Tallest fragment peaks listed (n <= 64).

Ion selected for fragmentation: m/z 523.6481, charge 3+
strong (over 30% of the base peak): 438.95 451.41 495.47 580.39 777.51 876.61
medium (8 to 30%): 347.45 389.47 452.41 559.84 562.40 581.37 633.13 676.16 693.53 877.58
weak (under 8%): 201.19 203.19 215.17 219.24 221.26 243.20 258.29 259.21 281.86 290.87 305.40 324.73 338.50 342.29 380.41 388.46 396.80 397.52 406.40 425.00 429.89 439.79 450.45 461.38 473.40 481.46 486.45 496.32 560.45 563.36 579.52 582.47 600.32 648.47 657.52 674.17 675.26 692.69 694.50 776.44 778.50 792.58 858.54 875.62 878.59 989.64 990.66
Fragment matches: 451.41 is y1; 580.39 is y2; 290.87 is y2++; 693.53 is y3; 347.45 is y3++; 792.58 is y4; 396.80 is y4++; 406.40 is b1; 648.47 is b3; 777.51 is b4; 389.47 is b4++; 876.61 is b5; 438.95 is b5++; 989.64 is b6; 495.47 is b6++; 559.84 is b7++; 562.40 is y2-H2O; 452.41 is y1 iso1; 563.36 is y2-H2O iso1; 581.37 is y2 iso1; 694.50 is y3 iso1; 778.50 is b4 iso1; 877.58 is b5 iso1; 990.66 is b6 iso1
First choice: [iTRAQ8plex]-TIEEVIEK[iTRAQ8plex] (90%) or [iTRAQ8plex]-TLEEVLEK[iTRAQ8plex] (5%)
These differ only by I and L, which have the same mass.
PTMs: an iTRAQ 8-plex tag on the N-terminus and an iTRAQ 8-plex tag on K8 | Molecular formula: C56[13C]14H121N15[15N]2O22 | Intensity explained: 83% | Bond coverage: 6 of 7 | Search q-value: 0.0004

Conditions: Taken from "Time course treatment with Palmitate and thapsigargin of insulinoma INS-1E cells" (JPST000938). The sample was prepared from Rattus rattus. Experimental condition: material: INS-1E insulinoma cells; strain: INS-1E. The enzyme used for digestion was trypsin. Fragmentation by CID; spectra measured on LTQ Orbitrap Velos. MS2 resolution: low (0.5 m/z tolerance).